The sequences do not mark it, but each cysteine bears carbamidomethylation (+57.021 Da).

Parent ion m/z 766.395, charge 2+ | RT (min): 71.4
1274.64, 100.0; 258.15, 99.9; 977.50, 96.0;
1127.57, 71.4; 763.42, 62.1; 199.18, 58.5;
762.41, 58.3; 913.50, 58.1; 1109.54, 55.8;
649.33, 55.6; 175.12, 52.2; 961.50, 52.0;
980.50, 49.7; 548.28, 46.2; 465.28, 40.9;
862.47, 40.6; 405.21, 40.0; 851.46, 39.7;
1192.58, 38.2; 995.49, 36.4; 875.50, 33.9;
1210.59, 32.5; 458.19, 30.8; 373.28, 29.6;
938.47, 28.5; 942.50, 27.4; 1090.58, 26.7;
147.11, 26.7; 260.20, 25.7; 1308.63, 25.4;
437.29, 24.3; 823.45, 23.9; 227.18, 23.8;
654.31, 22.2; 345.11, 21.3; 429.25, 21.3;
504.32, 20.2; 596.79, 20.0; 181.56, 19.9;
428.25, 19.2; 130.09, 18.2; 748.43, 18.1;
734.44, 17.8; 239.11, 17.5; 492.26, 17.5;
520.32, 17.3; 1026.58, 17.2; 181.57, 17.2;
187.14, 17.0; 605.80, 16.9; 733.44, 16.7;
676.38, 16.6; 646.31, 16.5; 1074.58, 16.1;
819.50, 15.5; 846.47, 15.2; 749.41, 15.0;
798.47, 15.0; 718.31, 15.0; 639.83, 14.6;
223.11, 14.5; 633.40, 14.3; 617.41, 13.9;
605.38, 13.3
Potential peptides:
1. SK[Acetyl]FFESAEILYR, 0.90
Elemental formula: C72H106N16O21
Theoretical neutral mass: 1530.7718 Da
Share of listed intensity explained: 22%
Cleavages seen: 5 of 11
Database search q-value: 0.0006
Source protein: Nucleoporin NUP170 (NUP170, P38181)
Residues: 1208-1219
Neutral mass: 1530.775 Da
Annotated peaks:
1274.64, 100.0 y10; 258.15, 99.9 b2; 977.50, 96.0 ?;
1127.57, 71.4 y9; 763.42, 62.1 ?; 199.18, 58.5 ?;
762.41, 58.3 ?; 913.50, 58.1 ?; 1109.54, 55.8 ?;
649.33, 55.6 ?; 175.12, 52.2 y1; 961.50, 52.0 ?;
980.50, 49.7 y8; 548.28, 46.2 ?; 465.28, 40.9 ?;
862.47, 40.6 ?; 405.21, 40.0 b3; 851.46, 39.7 y7;
1192.58, 38.2 ?; 995.49, 36.4 ?; 875.50, 33.9 ?;
1210.59, 32.5 ?; 458.19, 30.8 ?; 373.28, 29.6 ?;
938.47, 28.5 ?; 942.50, 27.4 ?; 1090.58, 26.7 ?;
147.11, 26.7 ?; 260.20, 25.7 ?; 1308.63, 25.4 ?;
437.29, 24.3 ?; 823.45, 23.9 ?; 227.18, 23.8 ?;
654.31, 22.2 ?; 345.11, 21.3 ?; 429.25, 21.3 ?;
504.32, 20.2 ?; 596.79, 20.0 ?; 181.56, 19.9 ?;
428.25, 19.2 ?; 130.09, 18.2 ?; 748.43, 18.1 ?;
734.44, 17.8 ?; 239.11, 17.5 ?; 492.26, 17.5 ?;
520.32, 17.3 ?; 1026.58, 17.2 ?; 181.57, 17.2 ?;
187.14, 17.0 ?; 605.80, 16.9 ?; 733.44, 16.7 ?;
676.38, 16.6 ?; 646.31, 16.5 ?; 1074.58, 16.1 ?;
819.50, 15.5 ?; 846.47, 15.2 ?; 749.41, 15.0 ?;
798.47, 15.0 ?; 718.31, 15.0 ?; 639.83, 14.6 ?;
223.11, 14.5 ?; 633.40, 14.3 ?; 617.41, 13.9 ?;
605.38, 13.3 ?

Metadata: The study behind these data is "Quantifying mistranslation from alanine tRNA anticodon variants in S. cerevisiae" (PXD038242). Biological source: Saccharomyces cerevisiae. The study measures how much alanine is wrongly incorporated into yeast proteins when cells express one of 57 alanine tRNAs with altered anticodons. Each strain carries a single-copy plasmid with one tRNA variant under doxycycline induction, and the proteome is analysed by LC-MS/MS to detect substitutions of the codon-specified amino acid by alanine. Conditions of this sample: material: cells; medium: medium lacking leucine and uracil. enzyme=trypsin. Fragmentation by HCD; spectra measured on Orbitrap Eclipse.